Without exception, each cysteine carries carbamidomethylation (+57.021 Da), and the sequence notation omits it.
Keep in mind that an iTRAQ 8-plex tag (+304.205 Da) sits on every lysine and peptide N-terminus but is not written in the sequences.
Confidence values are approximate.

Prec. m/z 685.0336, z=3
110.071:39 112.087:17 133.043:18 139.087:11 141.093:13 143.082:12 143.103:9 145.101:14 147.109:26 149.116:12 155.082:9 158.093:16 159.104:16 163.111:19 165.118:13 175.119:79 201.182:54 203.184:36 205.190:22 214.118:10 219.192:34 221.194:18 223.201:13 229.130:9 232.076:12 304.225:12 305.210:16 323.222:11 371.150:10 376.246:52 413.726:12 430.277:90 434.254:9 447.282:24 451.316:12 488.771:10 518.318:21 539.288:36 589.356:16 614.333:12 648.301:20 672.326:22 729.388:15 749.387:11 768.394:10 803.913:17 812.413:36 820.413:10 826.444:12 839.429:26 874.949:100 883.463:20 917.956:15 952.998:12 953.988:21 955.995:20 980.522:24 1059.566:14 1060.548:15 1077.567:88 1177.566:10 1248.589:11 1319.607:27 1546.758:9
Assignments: 175.119 is y1 +R | 430.277 is y4 +LAA | 729.388 is y7 +PSD | 826.444 is y8 +P | 413.726 is y8(2+) | 883.463 is y9 +G | 980.522 is y10 +P | 1077.567 is y11 +P | 539.288 is y11(2+) | 768.394 is y15(2+) | 803.913 is y16(2+) +A | 839.429 is y17(2+) +A | 376.246 is b1 +A | 447.282 is b2 +A | 518.318 is b3 +A | 589.356 is b4 +A | 749.387 is b5 +C | 820.413 is b6 +A | 488.771 is b7(2+) +R | 614.333 is b10(2+) +PPG | 812.413 is b14(2+) | 158.093 is y1-17 | 229.130 is y2-17 | 1059.566 is y11-18 | 1060.548 is y11-17 | 143.082 is internal AA | 155.082 is internal PG | 214.118 is internal AAA | 232.076 is internal AC | 112.087 is imm. R-17 | 133.043 is imm. C(cam) | 305.210 is intact tag
Best hit: AAAACARPPGPPSDLAAR (high)
Modifications: only the fixed ones
Formula: C80[13C]7H145N28[15N]O26S
Monoisotopic mass: 2052.0841 Da
Cleavages seen: 13 of 17
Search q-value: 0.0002
Protein: UDP-N-acetylglucosamine pyrophosphorylase 1 like 1 (UAP1L1, A0A452EB22)
Position in protein: 53-70
Protein's organism: Capra hircus
Precursor neutral mass: 2052.079 Da
Residues the ladder does not order: P12-D14, L15-A17

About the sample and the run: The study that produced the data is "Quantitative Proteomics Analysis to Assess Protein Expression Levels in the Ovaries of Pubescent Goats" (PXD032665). Origin (species): Capra hircus. Sample details: strain: Anhui white goat; material: ovary; itraq mix: prepubertal and pubertal ovaries. Proteolysis was carried out with trypsin. Instrument | Q Exactive HF.